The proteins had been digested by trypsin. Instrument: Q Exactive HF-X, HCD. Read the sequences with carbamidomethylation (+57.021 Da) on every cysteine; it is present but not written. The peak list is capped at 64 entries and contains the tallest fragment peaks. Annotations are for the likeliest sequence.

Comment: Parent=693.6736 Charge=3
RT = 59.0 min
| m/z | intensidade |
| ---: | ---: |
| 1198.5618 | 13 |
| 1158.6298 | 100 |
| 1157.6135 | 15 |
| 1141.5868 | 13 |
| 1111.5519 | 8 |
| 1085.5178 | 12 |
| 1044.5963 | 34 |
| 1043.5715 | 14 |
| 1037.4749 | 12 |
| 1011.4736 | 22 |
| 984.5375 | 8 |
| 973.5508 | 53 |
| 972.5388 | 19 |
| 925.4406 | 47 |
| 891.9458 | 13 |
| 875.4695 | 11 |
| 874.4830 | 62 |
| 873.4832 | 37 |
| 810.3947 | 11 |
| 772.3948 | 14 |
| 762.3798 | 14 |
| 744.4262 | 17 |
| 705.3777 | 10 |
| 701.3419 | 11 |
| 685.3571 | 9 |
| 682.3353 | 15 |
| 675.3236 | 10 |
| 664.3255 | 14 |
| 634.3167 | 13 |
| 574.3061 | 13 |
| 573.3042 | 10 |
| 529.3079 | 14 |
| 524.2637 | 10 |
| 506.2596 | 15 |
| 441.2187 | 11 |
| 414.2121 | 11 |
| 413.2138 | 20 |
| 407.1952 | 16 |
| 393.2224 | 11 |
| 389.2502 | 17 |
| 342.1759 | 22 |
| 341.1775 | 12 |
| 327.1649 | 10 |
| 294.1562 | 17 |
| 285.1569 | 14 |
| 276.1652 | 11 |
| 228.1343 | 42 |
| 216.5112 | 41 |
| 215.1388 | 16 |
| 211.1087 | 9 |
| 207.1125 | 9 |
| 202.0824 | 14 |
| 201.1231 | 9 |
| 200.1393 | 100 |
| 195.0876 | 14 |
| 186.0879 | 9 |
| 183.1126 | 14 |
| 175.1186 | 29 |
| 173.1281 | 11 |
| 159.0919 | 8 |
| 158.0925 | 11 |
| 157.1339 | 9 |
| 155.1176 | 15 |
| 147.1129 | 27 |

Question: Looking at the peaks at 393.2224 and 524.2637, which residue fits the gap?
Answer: Taking the difference yields 131.0413, in agreement with methionine (M), residue mass 131.0405.

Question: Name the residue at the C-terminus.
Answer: Lysine, written K.

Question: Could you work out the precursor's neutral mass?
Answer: The value is 2077.999 Da, the product of (m/z − 1.00728) and 3.

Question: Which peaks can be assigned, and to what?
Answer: y1 = 147.1129; y3 = 407.1952; y4 = 506.2596; y5 = 634.3167; y6 = 762.3798; y7 = 925.4406; y9 = 1111.5519; y10 = 1198.5618; y18++ = 1011.4736; b2 = 195.0876; b3 = 294.1562; b4 = 393.2224; b5 = 524.2637; b7 = 682.3353; b8 = 810.3947; b9++ = 441.2187; b7-H2O = 664.3255; b11-H2O = 1037.4749

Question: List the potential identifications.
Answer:
1. GHVVMGTQASSVYQQVMEK [0.99]
Probably mixed in: NINAVENQILTR [z=2] - y1 = 175.1186; b2 = 228.1343; y2 = 276.1652; b3 = 342.1759; y3 = 389.2502; b4 = 413.2138; y7 = 873.4832; y8 = 972.5388